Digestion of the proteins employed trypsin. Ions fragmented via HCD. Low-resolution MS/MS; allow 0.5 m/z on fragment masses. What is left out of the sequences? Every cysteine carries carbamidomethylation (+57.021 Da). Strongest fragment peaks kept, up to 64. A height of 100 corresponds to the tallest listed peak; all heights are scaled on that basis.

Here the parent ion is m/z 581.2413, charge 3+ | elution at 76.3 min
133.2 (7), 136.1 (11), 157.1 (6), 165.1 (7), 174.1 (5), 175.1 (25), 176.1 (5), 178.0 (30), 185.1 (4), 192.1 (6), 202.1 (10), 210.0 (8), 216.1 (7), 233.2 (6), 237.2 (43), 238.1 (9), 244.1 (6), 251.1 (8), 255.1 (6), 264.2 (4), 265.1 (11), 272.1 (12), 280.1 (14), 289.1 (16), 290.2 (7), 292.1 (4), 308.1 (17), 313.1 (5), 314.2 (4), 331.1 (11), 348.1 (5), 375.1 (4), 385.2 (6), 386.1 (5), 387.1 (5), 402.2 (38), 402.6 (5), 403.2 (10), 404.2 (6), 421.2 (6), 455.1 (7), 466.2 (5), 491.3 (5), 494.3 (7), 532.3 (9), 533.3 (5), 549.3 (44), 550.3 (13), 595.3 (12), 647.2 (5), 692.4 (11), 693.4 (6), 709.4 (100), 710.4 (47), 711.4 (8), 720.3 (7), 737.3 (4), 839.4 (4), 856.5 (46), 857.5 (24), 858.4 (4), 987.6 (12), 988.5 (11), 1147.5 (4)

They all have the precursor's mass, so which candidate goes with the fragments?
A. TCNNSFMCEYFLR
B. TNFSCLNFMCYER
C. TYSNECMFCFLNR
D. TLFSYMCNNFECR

TYSNECMFCFLNR, choice C. The b and y ions that match come to 1 for A, 4 for B, 13 for C and 3 for D.

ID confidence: high, 99%
Ions assigned: [(136.1, "immonium Y"), (157.1, "y1-H2O"), (175.1, "y1"), (237.2, "a2"), (265.1, "b2"), (272.1, "y2-NH3"), (289.1, "y2"), (385.2, "y3-NH3"), (402.2, "y3"), (466.2, "b4"), (494.3, "y7(2+)"), (532.3, "y4-NH3"), (549.3, "y4"), (550.3, "y4 isotope"), (595.3, "b5"), (692.4, "y5-NH3"), (693.4, "y5-NH3 isotope"), (709.4, "y5"), (710.4, "y5 isotope"), (737.3, "b6-H2O"), (839.4, "y6-NH3"), (856.5, "y6"), (857.5, "y6 isotope"), (987.6, "y7"), (1147.5, "y8")]